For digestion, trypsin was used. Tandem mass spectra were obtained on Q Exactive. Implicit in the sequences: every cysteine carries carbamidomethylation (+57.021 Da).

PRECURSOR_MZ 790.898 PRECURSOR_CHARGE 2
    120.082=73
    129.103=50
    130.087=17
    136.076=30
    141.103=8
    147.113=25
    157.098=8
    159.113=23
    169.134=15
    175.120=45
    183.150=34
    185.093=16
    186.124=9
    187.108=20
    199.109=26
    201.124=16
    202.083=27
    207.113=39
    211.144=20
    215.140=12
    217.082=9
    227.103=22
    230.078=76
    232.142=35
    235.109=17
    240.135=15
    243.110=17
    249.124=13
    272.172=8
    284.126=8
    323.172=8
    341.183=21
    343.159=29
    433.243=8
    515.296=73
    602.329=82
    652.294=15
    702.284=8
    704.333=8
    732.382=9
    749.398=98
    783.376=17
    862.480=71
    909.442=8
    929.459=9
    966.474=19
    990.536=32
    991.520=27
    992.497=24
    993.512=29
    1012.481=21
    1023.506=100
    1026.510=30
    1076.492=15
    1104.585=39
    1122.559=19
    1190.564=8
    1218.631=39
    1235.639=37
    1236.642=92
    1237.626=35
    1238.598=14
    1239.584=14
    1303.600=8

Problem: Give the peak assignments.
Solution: 120.082 (imm F); 175.120 (y1); 207.113 (a2); 232.142 (y2); 235.109 (b2); 341.183 (int. PSVG); 515.296 (y5); 602.329 (y6); 702.284 (b6-NH3); 749.398 (y7); 862.480 (y8); 990.536 (y9); 1104.585 (y10); 1218.631 (y11)

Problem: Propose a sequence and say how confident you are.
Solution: SFQNNQLFSPSVGR 0.99